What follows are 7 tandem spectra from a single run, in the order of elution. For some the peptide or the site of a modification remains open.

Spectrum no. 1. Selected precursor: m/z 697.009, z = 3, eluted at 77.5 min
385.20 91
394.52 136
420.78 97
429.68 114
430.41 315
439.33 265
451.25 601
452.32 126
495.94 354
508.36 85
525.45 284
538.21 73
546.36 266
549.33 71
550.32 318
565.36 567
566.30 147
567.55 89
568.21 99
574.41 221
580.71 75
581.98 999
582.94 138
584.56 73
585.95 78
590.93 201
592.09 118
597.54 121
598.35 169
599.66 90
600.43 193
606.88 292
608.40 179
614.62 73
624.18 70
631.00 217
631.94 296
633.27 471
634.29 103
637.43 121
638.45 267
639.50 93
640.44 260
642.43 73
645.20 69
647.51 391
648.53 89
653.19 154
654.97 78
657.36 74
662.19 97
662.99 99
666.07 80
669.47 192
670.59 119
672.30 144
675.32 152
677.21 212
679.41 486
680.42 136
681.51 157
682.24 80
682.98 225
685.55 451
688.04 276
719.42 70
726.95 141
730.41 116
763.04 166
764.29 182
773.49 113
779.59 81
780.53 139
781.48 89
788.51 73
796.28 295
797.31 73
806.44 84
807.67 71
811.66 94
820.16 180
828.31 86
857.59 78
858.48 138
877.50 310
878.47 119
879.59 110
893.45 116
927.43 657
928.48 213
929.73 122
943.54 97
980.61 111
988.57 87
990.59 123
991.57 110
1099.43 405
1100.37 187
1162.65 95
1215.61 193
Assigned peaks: [(568.21, "y4+"), (796.28, "y6+"), (927.43, "y7+"), (1099.43, "y9+"), (550.32, "y9++"), (606.88, "y10++"), (642.43, "y11++"), (685.55, "y12++"), (763.04, "y14++"), (565.36, "b2+"), (719.42, "b4+"), (806.44, "b5+"), (877.50, "b6+"), (990.59, "b7+"), (495.94, "b7++"), (1162.65, "b9+"), (581.98, "b9++"), (647.51, "b10++"), (788.51, "b5-H2O+"), (566.30, "b2+ isotope"), (797.31, "y6+ isotope"), (878.47, "b6+ isotope"), (928.48, "y7+ isotope"), (1100.37, "y9+ isotope")]
Assignment: (tmtpro)-FIPGSALN(deam)GMVEM(ox)MDR
Confidence: 0.50
Not ruled out: (tmtpro)-FIPGSALN(deam)GMVEMM(ox)DR - 0.45
The fragments leave the site open.

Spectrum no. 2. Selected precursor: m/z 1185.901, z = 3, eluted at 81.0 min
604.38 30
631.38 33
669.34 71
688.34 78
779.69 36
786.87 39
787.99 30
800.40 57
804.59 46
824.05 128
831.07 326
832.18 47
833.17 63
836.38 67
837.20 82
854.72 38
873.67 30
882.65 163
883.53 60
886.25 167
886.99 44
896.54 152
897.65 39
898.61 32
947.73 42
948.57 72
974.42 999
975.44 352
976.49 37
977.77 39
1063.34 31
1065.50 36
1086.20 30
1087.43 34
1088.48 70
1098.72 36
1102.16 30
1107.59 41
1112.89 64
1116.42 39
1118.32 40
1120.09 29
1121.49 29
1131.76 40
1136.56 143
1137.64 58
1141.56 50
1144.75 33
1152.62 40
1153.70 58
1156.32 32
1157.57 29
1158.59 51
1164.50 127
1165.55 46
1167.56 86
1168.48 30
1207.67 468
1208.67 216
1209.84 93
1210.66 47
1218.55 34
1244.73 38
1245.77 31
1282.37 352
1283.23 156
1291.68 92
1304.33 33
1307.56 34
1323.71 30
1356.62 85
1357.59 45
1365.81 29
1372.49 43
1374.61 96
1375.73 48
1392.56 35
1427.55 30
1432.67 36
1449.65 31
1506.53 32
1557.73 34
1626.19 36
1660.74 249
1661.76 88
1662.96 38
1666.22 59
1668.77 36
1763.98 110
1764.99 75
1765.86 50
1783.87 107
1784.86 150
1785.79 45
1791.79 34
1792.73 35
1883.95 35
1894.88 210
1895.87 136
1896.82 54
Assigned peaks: [(974.42, "y8+"), (1087.43, "y9+"), (1449.65, "y12+"), (1660.74, "y15+"), (831.07, "y15++"), (1791.79, "y16+"), (896.54, "y16++"), (1065.50, "b7+"), (1136.56, "b8+"), (1207.67, "b9+"), (1763.98, "b14+"), (882.65, "b14++"), (1894.88, "b15+"), (1282.37, "b22-H2O++"), (975.44, "y8+ isotope"), (1137.64, "b8+ isotope"), (1208.67, "b9+ isotope"), (1661.76, "y15+ isotope"), (1764.99, "b14+ isotope"), (1792.73, "y16+ isotope"), (1895.87, "b15+ isotope")]
Assignment: (tmtpro)-LC(cam)LSTDAAAPQTMVMPGGC(cam)TTIPESDLEER via the M+1 peak
Confidence: 0.90
Not ruled out: n/a
Calculated mass: 3553.6733 Da

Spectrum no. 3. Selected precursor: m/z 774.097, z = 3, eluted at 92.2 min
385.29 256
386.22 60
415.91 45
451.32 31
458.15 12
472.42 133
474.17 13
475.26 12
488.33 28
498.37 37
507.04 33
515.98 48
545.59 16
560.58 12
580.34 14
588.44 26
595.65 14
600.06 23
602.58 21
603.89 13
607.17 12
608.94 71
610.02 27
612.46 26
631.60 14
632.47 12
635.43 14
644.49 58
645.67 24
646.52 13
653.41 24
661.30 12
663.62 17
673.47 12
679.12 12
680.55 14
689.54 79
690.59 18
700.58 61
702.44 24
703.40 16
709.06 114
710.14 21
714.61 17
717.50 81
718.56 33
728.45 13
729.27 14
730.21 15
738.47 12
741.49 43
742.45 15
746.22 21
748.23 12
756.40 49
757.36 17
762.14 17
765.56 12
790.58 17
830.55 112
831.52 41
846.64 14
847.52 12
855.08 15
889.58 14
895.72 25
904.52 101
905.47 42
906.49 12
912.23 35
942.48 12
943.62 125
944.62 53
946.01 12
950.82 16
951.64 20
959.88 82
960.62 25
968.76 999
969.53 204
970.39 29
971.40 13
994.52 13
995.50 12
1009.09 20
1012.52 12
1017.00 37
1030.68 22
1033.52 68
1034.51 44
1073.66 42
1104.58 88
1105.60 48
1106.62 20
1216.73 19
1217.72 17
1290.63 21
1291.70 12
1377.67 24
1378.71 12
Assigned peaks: [(385.29, "y3+"), (498.37, "y4+"), (612.46, "y5+"), (741.49, "y6+"), (904.52, "y7+"), (1033.52, "y8+"), (1104.58, "y9+"), (1290.63, "y11+"), (1377.67, "y12+"), (717.50, "b4+"), (830.55, "b5+"), (943.62, "b6+"), (472.42, "b6++"), (1030.68, "b7+"), (608.94, "b9++"), (644.49, "b10++"), (709.06, "b11++"), (968.76, "b15++"), (1073.66, "b17++"), (386.22, "y3+ isotope"), (718.56, "b4+ isotope"), (742.45, "y6+ isotope"), (831.52, "b5+ isotope"), (905.47, "y7+ isotope"), (944.62, "b6+ isotope"), (1034.51, "y8+ isotope"), (1105.60, "y9+ isotope"), (1291.70, "y11+ isotope"), (1378.71, "y12+ isotope")]
Assignment: (tmtpro)-GLIEIISN(deam)AAEYENIPIR
Confidence: 0.95
Not ruled out: n/a
Calculated mass: 2319.2647 Da

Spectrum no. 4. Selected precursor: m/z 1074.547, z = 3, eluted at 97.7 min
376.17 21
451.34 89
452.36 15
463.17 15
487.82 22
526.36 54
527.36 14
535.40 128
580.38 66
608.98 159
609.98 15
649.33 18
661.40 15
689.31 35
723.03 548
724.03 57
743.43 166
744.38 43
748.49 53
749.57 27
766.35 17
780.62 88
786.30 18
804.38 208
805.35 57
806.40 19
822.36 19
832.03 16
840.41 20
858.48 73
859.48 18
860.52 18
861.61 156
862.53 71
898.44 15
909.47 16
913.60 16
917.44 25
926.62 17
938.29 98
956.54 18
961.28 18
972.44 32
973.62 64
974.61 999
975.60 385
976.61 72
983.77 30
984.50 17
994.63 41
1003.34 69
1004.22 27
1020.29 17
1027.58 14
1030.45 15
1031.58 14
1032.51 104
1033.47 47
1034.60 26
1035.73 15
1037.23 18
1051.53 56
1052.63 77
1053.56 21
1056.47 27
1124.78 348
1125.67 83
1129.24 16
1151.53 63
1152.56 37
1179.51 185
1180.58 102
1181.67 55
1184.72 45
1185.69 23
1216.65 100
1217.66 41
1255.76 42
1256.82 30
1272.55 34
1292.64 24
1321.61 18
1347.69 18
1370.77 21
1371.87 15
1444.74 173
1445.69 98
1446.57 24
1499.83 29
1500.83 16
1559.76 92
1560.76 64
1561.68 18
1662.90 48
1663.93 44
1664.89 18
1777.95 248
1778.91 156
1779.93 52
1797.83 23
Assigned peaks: [(451.34, "y1+"), (580.38, "y2+"), (743.43, "y3+"), (858.48, "y4+"), (972.44, "y5+"), (535.40, "y6++"), (1216.65, "y7+"), (608.98, "y7++"), (1444.74, "y9+"), (723.03, "y9++"), (1559.76, "y10+"), (780.62, "y10++"), (1124.78, "y16++"), (748.49, "b5+"), (861.61, "b6+"), (974.61, "b7+"), (1184.72, "b9+"), (1255.76, "b10+"), (1370.77, "b11+"), (1499.83, "b12+"), (1662.90, "b13+"), (1777.95, "b14+"), (938.29, "b15++"), (840.41, "y4-H2O+"), (1051.53, "y6-H2O+"), (1052.63, "y6-NH3+"), (917.44, "y12-H2O++"), (994.63, "b16-H2O++"), (452.36, "y1+ isotope"), (744.38, "y3+ isotope"), (749.57, "b5+ isotope"), (859.48, "y4+ isotope"), (862.53, "b6+ isotope"), (975.60, "b7+ isotope"), (1185.69, "b9+ isotope"), (1217.66, "y7+ isotope"), (1256.82, "b10+ isotope"), (1371.87, "b11+ isotope"), (1445.69, "y9+ isotope"), (1500.83, "b12+ isotope"), (1560.76, "y10+ isotope"), (1663.93, "b13+ isotope"), (1778.91, "b14+ isotope")]
Assignment: (tmtpro)-SAGEVLIPLADEYDPMFPNDYEK(tmtpro)
Confidence: 0.99
Not ruled out: n/a
Calculated mass: 3220.6135 Da
Specificity: one end was not made by the enzyme

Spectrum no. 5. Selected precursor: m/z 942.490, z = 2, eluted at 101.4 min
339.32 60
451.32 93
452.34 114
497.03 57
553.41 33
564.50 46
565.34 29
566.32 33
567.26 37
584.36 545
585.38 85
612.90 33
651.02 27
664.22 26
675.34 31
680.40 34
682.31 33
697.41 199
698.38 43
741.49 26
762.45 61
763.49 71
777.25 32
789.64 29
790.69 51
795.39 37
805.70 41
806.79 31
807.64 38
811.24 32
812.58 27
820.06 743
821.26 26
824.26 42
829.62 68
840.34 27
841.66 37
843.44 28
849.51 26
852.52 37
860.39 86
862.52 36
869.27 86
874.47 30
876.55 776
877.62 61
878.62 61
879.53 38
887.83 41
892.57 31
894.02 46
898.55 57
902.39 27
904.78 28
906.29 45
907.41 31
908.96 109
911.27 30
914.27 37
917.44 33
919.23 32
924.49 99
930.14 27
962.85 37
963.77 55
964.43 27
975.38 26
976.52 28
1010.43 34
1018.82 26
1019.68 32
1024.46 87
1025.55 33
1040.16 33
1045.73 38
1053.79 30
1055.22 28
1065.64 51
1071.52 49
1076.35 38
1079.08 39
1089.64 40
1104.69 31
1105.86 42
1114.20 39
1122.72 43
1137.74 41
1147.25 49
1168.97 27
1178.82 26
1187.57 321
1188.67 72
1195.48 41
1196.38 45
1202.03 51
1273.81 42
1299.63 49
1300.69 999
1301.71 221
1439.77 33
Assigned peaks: [(584.36, "y5+"), (697.41, "y6+"), (762.45, "b4+"), (1024.46, "b6+"), (1187.57, "b7+"), (1300.69, "b8+"), (566.32, "y5-H2O+"), (680.40, "y6-NH3+"), (843.44, "y7-NH3+"), (1104.69, "y9-H2O+"), (860.39, "b5-NH3+"), (849.51, "a5+"), (585.38, "y5+ isotope"), (698.38, "y6+ isotope"), (1025.55, "b6+ isotope"), (1188.67, "b7+ isotope"), (1301.71, "b8+ isotope")]
Assignment: (tmtpro)-NEDVDFYLPQLLN
Confidence: 0.85
Not ruled out: n/a
Calculated mass: 1882.9637 Da
Specificity: one end was not made by the enzyme

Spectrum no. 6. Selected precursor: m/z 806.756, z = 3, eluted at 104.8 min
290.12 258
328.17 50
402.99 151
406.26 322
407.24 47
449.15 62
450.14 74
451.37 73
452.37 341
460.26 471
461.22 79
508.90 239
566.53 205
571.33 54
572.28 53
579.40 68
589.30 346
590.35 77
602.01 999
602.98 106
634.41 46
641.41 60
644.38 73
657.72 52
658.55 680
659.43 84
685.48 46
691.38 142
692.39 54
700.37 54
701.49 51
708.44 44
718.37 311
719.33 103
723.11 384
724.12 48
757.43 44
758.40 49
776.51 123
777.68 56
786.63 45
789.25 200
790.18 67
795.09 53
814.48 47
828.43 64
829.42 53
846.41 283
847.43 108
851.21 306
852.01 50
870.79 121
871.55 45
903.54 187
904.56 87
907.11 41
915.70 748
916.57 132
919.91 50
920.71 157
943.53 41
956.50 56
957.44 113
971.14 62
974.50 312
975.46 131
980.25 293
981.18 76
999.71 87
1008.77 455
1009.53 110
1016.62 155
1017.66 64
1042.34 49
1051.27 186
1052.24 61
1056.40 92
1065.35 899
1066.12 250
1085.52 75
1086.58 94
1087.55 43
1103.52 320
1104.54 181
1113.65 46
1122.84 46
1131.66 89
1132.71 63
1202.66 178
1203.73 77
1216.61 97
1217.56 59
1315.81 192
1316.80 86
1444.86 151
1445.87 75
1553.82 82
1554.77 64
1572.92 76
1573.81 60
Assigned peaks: [(290.12, "y2+"), (460.26, "y4+"), (589.30, "y5+"), (718.37, "y6+"), (846.41, "y7+"), (974.50, "y8+"), (1103.52, "y9+"), (1216.61, "y10+"), (644.38, "y11++"), (758.40, "y13++"), (406.26, "b1+"), (634.41, "b3+"), (691.38, "b4+"), (402.99, "b5++"), (903.54, "b6+"), (452.37, "b6++"), (1016.62, "b7+"), (508.90, "b7++"), (1131.66, "b8+"), (566.53, "b8++"), (1202.66, "b9+"), (602.01, "b9++"), (1315.81, "b10+"), (658.55, "b10++"), (1444.86, "b11+"), (723.11, "b11++"), (1572.92, "b12+"), (851.21, "b13++"), (915.70, "b14++"), (980.25, "b15++"), (1008.77, "b16++"), (1065.35, "b17++"), (571.33, "y5-H2O+"), (700.37, "y6-H2O+"), (828.43, "y7-H2O+"), (956.50, "y8-H2O+"), (957.44, "y8-NH3+"), (1085.52, "y9-H2O+"), (971.14, "b15-H2O++"), (999.71, "b16-H2O++"), (776.51, "a5+"), (407.24, "b1+ isotope"), (461.22, "y4+ isotope"), (590.35, "y5+ isotope"), (692.39, "b4+ isotope"), (719.33, "y6+ isotope"), (847.43, "y7+ isotope"), (904.56, "b6+ isotope"), (975.46, "y8+ isotope"), (1017.66, "b7+ isotope"), (1104.54, "y9+ isotope"), (1132.71, "b8+ isotope"), (1203.73, "b9+ isotope"), (1217.56, "y10+ isotope"), (1316.80, "b10+ isotope"), (1445.87, "b11+ isotope"), (1573.81, "b12+ isotope")]
Assignment: (tmtpro)-TPMGIVLDALEQQEEGIN(deam)R
Confidence: 0.95
Not ruled out: n/a
Calculated mass: 2417.2433 Da

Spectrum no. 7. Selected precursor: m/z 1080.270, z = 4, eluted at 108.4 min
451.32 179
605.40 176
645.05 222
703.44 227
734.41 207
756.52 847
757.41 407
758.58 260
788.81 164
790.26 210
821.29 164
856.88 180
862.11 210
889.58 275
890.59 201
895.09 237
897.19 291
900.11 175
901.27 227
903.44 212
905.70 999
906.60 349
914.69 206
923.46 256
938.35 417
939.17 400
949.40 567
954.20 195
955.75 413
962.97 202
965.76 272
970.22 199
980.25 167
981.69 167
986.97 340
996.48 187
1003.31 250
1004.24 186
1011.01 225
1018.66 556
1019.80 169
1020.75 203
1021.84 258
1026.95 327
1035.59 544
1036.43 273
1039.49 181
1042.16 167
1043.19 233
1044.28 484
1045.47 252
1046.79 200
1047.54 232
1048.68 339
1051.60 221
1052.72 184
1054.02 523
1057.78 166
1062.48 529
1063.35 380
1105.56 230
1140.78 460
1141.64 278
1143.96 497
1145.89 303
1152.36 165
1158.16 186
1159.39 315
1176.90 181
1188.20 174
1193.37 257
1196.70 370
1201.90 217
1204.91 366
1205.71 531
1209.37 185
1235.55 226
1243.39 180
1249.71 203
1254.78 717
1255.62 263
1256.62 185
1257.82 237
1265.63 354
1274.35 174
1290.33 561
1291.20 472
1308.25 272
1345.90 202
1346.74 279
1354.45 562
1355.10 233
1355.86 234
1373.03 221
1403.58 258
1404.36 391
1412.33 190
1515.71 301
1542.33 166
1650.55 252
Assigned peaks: [(903.44, "y7+"), (645.05, "y10++"), (1515.71, "y12+"), (895.09, "y14++"), (1140.78, "y18++"), (1204.91, "y19++"), (1254.78, "y20++"), (1290.33, "y21++"), (1354.45, "y22++"), (1403.58, "y23++"), (1542.33, "y25++"), (1650.55, "y27++"), (1143.96, "y28+++"), (703.44, "b4+"), (889.58, "b6+"), (1018.66, "b7+"), (1105.56, "b8+"), (890.59, "b6+ isotope"), (1019.80, "b7+ isotope")]
Assignment: (tmtpro)-LGEVSVESENYVQAVEEFQSC(cam)LNLQEQYLEAHDR via the M+1 peak
Confidence: 0.45
Not ruled out: (tmtpro)-LGEVSVESEN(deam)YVQAVEEFQSC(cam)LNLQEQYLEAHDR - 0.30; (tmtpro)-LGEVSVESENYVQ(deam)AVEEFQSC(cam)LNLQEQYLEAHDR - 0.15

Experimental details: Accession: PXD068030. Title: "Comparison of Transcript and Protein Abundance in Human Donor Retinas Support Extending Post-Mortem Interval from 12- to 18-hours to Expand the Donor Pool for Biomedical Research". Derived from Homo sapiens. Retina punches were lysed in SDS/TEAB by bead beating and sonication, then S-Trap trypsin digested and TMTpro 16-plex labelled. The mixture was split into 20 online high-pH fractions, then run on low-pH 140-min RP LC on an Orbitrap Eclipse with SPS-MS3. Sample conditions: material: retina (macular punch inferior to fovea); mixed in multiplex: post-mortem interval 12 h and 18 h, 7 donors; fraction: high pH fraction 23% acetonitrile. The peptides result from digestion with trypsin. Setup: Orbitrap Eclipse, CID. MS2 resolution: low (0.5 m/z tolerance).